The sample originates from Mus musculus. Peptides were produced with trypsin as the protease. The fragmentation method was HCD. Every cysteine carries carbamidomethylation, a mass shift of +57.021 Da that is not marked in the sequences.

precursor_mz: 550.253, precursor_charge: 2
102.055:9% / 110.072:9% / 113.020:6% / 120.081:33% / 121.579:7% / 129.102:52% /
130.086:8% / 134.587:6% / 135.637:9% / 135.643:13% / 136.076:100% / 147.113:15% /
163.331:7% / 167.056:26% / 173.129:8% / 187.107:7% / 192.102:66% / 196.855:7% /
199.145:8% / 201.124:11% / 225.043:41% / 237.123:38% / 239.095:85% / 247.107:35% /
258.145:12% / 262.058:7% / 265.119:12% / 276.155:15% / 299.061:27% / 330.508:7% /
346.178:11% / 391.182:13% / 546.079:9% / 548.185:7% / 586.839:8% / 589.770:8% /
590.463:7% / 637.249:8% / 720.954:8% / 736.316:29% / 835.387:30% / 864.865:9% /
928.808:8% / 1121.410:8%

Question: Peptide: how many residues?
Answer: Residues: 9.

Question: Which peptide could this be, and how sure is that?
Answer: {"YTVVMDDEK": "99%"}

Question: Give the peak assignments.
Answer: 102.06 is imm. E | 129.10 is y1-H2O | 130.09 is y1-NH3 | 136.08 is imm. Y | 147.11 is y1 | 237.12 is a2 | 247.11 is b2-H2O | 258.15 is y2-H2O | 265.12 is b2 | 276.16 is y2 | 346.18 is b3-H2O | 391.18 is y3 | 637.25 is y5 | 736.32 is y6 | 835.39 is y7

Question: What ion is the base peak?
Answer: Ion imm. Y is the peak at m/z 136.076: the immonium ion of tyrosine.